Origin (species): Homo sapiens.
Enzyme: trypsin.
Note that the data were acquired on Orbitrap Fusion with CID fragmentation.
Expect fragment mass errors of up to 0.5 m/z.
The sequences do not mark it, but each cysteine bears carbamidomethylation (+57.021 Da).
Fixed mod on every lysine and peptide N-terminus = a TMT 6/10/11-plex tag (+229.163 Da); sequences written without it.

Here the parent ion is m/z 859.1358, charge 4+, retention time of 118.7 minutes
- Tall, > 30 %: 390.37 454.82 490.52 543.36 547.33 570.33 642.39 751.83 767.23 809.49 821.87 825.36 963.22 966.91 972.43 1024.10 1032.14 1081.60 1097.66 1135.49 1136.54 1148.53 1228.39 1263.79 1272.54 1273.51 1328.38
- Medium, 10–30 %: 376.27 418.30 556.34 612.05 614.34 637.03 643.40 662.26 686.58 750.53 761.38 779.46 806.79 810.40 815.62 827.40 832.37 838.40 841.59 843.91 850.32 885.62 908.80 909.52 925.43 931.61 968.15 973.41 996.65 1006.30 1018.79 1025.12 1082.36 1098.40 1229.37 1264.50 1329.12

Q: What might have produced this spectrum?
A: AGANVHEACTFDDTSEGAVHYFYDESGVR 99%

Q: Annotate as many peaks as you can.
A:
b7^2: 454.82
y22^2: 1263.79
y9: 1135.49
b18^2: 1032.14
y8: 972.43
b20^3: 767.23
b8^2: 490.52
b5: 642.39
b6^2: 390.37
b12^2: 751.83
b19^2: 1081.60
b13^2: 809.49
y18^2: 1024.10
y10: 1272.54
y9 iso1: 1136.54
y21^2: 1228.39
y23^2: 1328.38
b4: 543.36
y7: 825.36
y19^2: 1097.66
y5: 547.33
y17^2: 966.91
b9^2: 570.33
b24^3: 963.22
y10 iso1: 1273.51
y8 iso1: 973.41
y10^2: 637.03
a5: 614.34
y16^2: 908.80
b5 iso1: 643.40
y24^3: 931.61
b17^2: 996.65
b6: 779.46
y6: 662.26
b6-H2O: 761.38
y13^2: 750.53
y11^2: 686.58
b25^3: 1006.30
y4: 418.30

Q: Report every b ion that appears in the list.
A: b4, b5, b6, b7, b8, b9, b12, b13, b17, b18, b19, b20, b24 and b25.

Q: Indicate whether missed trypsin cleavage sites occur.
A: Count: 0.